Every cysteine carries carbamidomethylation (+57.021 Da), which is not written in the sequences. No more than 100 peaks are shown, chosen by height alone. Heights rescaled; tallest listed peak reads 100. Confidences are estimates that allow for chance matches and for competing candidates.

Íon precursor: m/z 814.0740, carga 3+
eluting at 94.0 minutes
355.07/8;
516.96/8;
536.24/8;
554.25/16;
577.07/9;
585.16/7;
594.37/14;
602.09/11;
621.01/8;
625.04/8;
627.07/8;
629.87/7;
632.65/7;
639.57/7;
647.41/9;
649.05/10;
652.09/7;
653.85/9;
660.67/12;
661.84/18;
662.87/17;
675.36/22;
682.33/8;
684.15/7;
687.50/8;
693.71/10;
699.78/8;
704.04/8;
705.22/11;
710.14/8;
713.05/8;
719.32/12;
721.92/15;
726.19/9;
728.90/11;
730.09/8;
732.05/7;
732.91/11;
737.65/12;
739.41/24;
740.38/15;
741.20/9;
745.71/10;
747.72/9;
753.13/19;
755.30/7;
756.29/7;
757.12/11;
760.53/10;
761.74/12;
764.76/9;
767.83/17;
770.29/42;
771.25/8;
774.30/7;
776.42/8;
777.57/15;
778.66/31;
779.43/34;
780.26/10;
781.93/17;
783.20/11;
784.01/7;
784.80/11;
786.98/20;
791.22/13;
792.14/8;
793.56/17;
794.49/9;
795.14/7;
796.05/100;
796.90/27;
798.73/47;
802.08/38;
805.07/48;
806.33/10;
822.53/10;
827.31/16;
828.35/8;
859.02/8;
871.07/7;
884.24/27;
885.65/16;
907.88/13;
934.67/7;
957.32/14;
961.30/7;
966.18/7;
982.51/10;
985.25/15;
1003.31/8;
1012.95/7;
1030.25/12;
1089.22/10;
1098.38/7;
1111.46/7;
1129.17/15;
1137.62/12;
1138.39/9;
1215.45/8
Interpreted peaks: b17-H2O^2 = 798.73 | b16^2 = 778.66 | y8 = 884.24 | b7 = 739.41 | y7 = 827.31 | b5 = 554.25 | y9 = 985.25 | y7 isotope = 828.35 | b6 = 682.33 | y10 = 1098.38 | b20^2 = 966.18
Call: (+26.02)-VTTIIQGGTSSVTALTGSTEESQF, probability 0.40

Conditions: Sample from Escherichia coli. Sample details: method: C18 nanoLC, Orbitrap Fusion Lumos, positive mode, DDA CID. Enzymatic digestion was performed using trypsin. Fragmented using CID. Fragment masses are of low resolution, good to about 0.5 m/z.